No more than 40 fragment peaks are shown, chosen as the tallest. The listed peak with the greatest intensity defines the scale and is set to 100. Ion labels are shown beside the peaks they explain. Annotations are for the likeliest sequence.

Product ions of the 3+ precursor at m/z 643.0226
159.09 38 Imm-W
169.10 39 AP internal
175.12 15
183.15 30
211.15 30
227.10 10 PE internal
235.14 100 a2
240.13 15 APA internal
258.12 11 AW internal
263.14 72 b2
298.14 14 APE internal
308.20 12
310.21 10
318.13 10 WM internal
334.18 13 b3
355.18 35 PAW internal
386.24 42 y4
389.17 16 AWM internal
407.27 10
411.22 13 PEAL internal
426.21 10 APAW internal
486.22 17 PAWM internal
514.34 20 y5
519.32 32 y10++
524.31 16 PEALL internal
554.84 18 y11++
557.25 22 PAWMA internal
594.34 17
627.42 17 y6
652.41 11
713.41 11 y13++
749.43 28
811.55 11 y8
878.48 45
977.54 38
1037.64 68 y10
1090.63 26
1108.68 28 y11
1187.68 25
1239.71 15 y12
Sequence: VYAPAWMAPEALLKPAAK
Confidence: almost certain
Modified residues: none
Formula: C92H143N21O22S
Calculated monoisotopic mass: 1926.0437 Da
Precursor mass error: +1.2 ppm
Explained intensity: 71%
Cleavages seen: 10 of 17
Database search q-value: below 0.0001
Measured neutral mass: 1926.046 Da
Order not shown by the fragments: V1-Y2, P4-A5, P9-E10, A11-L12, P15-K18

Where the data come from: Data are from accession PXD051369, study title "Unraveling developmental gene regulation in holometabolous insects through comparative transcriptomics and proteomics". organism=Bombyx mori. The sample: material: whole animal; time: pupa, day 3 post-pupation; stage: pupa. The sample was digested using trypsin. The fragmentation method was HCD, and the measurements were made on Orbitrap Exploris 480.